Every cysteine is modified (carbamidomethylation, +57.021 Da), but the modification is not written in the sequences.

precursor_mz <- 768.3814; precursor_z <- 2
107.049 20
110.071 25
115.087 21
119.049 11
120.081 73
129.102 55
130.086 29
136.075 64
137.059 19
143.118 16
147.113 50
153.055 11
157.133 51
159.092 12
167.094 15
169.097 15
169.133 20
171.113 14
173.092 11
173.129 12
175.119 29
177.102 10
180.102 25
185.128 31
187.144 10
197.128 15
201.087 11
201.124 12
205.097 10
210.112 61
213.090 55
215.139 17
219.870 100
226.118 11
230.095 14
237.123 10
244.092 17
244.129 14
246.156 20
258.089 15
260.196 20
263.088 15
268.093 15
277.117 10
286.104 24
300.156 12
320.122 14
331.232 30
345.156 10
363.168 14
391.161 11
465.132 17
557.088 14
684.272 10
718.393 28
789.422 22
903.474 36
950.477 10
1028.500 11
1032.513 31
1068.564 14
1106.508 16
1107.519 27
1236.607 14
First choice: IADGFENACNIALK (confident, 99%)
Monoisotopic mass: 1534.7450 Da | Mass error: +2.1 ppm | Matched intensity: 36% | Source protein: T-complex protein 1 subunit epsilon (PF3D7_0320300, O97282) | Taxon: Plasmodium falciparum | Stretches of unproven order: I1-A2, G4-F5, C9-I11
Fragment annotation:
147.113	y1
260.196	y2
331.232	y3
718.393	y6
789.422	y7
903.474	y8
1032.513	y9
1236.607	y11
185.128	b2
300.156	b3
129.102	y1-H2O
130.086	y1-NH3
157.133	a2
244.092	internal ADG
320.122	internal DGF
391.161	internal FEN
120.081	immonium F

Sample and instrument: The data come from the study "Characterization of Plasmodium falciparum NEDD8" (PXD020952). Sample origin: Plasmodium falciparum D10. Sample details: strain: D10; material: asexual erythrocytic stage parasites (saponin-isolated); genotype: expressing HA-tagged PfNEDD8; treatment: anti-HA immunoprecipitation; medium: RPMI1640-albumax in human erythrocytes; time: asynchronous culture; extract: anti-HA immunoprecipitate, in-gel trypsin digest. Protease: trypsin. Mass spectrometer: Q Exactive HF. Fragmentation method: HCD.